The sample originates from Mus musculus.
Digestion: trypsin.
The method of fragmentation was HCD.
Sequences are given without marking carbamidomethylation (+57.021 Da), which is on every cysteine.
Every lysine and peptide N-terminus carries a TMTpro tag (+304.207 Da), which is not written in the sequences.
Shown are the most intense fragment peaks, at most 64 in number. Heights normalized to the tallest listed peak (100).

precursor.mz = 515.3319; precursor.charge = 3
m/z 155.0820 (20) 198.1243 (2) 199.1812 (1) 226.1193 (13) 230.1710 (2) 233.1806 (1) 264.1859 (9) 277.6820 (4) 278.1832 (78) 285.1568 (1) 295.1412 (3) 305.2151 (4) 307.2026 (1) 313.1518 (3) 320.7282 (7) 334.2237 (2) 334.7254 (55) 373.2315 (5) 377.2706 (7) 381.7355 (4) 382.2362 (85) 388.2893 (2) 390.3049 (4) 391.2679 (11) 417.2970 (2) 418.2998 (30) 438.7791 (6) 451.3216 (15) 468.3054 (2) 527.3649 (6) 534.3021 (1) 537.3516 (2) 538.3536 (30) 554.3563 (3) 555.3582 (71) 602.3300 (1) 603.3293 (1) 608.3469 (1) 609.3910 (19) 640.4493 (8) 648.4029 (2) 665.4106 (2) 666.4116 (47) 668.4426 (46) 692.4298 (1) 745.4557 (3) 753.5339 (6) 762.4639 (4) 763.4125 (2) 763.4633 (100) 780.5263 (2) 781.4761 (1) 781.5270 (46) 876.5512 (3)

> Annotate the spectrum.
- 155.0820: internal PG
- 226.1193: internal PGA
- 278.1832: b2^2+
- 305.2151: cleaved tag
- 313.1518: internal PGAS
- 334.7254: b3^2+
- 373.2315: y5-18^2+
- 382.2362: y5^2+
- 390.3049: a1
- 391.2679: b4^2+
- 418.2998: b1
- 438.7791: y6^2+
- 451.3216: y1
- 468.3054: b6^2+
- 527.3649: a2
- 537.3516: b2-18
- 538.3536: y2
- 555.3582: b2
- 609.3910: y3
- 640.4493: a3
- 648.4029: y4-18
- 666.4116: y4
- 668.4426: b3
- 745.4557: y5-18
- 753.5339: a4
- 763.4633: y5
- 781.5270: b4
- 876.5512: y6

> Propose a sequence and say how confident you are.
LHLLPGASK (confident)

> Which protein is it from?
Rabphilin-3A (Rph3a, P47708), residues 421 to 429; number of other genes with the same peptide: 1.

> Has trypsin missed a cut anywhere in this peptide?
Missed cleavages: none.

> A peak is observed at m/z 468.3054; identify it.
The annotation at m/z 468.3054 is b6^2+, which stands for the first 6 residues (LHLLPG), charge 2+.